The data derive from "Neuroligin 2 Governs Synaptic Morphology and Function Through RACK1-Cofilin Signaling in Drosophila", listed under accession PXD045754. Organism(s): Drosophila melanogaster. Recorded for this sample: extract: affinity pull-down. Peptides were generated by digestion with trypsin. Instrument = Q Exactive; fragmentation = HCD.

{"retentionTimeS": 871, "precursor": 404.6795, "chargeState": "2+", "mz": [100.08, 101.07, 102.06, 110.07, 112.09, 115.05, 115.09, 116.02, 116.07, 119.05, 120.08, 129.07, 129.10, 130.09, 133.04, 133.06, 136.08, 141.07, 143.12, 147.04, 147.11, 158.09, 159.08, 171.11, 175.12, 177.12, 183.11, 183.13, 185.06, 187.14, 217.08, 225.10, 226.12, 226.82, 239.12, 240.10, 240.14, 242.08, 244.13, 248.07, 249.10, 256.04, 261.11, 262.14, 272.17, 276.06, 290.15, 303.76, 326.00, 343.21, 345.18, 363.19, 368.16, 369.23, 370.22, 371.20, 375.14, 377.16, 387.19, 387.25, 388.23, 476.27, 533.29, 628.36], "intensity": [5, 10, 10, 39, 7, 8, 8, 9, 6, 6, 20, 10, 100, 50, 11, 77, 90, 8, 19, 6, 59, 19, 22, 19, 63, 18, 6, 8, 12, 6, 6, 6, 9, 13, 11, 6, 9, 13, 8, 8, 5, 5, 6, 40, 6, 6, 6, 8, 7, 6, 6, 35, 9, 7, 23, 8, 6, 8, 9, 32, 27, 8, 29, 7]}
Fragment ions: 129.10 y1-H2O+ | 130.09 y1-NH3+ | 133.04 immonium C(cam) | 147.11 y1+ | 244.13 y2-H2O+ | 248.07 a2+ | 262.14 y2+ | 276.06 b2+ | 345.18 y3-H2O+ | 363.19 y3+ | 476.27 y4+ | 533.29 y5+
Likeliest peptide: DC(cam)GLTDK
Reliability: very high
Close rivals: none found
Mods: carbamidomethylation on C2
Molecular formula: C31H53N9O14S
Error: +1.5 ppm
Share of listed intensity explained: 32%
Organism: Drosophila melanogaster
Neutral mass: 807.344 Da